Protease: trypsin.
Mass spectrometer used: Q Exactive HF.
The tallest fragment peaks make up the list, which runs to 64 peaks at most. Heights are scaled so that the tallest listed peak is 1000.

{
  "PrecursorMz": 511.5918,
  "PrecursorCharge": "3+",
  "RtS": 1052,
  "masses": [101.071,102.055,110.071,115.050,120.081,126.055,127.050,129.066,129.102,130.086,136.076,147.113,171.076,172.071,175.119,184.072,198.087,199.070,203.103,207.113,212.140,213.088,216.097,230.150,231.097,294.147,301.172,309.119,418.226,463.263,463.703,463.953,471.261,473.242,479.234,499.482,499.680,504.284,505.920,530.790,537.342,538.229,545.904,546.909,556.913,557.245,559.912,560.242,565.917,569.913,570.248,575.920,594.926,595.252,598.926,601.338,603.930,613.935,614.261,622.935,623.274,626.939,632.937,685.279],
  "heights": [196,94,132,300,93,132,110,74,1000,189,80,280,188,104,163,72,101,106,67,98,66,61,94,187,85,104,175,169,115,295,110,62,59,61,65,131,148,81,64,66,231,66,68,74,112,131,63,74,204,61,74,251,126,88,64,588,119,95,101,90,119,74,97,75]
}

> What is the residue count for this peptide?
The peptide has 13 residues.

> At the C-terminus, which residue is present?
Lysine, i.e. K.

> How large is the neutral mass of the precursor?
1531.754 Da, i.e. (m/z − 1.00728) × 3.

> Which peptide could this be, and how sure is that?
QSQETETKPPIM[Oxidation]K
How sure: 99%

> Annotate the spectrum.
a1 101.071 | E immonium 102.055 | y1-18 129.102 | y1-17 130.086 | y1 147.113 | b2-18 198.087 | b2-17 199.070 | b2 216.097 | y2-64 230.150 | y2 294.147 | y5(2+) 301.172 | y8-18(2+) 471.261 | y4 504.284 | parent-17(3+) 505.920 | y9(2+) 530.790 | y5-64 537.342 | y5 601.338 | b6-18 685.279

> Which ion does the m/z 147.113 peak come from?
Assignment for m/z 147.113: y1, i.e. the last residue (K), charge 1+.

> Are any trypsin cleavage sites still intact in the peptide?
None were missed.

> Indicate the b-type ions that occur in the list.
b2.